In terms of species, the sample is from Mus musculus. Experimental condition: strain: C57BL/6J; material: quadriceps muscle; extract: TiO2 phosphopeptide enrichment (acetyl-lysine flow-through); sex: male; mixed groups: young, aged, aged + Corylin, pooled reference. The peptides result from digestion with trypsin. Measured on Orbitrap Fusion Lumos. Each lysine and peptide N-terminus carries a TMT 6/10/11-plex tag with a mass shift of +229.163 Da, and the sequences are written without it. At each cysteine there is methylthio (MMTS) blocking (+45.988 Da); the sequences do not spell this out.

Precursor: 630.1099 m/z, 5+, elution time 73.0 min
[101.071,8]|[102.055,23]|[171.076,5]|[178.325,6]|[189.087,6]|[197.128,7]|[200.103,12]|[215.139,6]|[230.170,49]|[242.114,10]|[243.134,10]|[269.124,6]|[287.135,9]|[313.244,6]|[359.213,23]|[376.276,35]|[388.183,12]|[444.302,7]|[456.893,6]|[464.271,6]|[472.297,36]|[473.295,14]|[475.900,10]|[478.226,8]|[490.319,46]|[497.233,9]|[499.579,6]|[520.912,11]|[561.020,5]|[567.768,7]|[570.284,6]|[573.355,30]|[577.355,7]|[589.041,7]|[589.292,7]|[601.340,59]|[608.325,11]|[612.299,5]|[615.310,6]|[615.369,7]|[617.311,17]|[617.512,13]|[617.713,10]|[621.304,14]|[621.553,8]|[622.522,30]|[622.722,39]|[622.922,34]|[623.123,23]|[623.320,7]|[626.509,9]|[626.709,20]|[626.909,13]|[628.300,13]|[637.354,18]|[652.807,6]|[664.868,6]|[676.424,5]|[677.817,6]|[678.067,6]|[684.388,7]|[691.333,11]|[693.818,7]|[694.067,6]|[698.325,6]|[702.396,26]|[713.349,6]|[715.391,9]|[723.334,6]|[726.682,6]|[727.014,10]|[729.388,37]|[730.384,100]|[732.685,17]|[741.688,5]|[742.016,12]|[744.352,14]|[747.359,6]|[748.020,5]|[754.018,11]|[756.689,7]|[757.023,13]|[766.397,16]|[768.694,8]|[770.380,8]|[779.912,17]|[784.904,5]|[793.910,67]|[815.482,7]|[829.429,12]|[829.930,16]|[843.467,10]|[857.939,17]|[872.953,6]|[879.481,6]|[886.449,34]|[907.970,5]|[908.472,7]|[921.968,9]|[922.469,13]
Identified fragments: none
Rank 1: no reliable match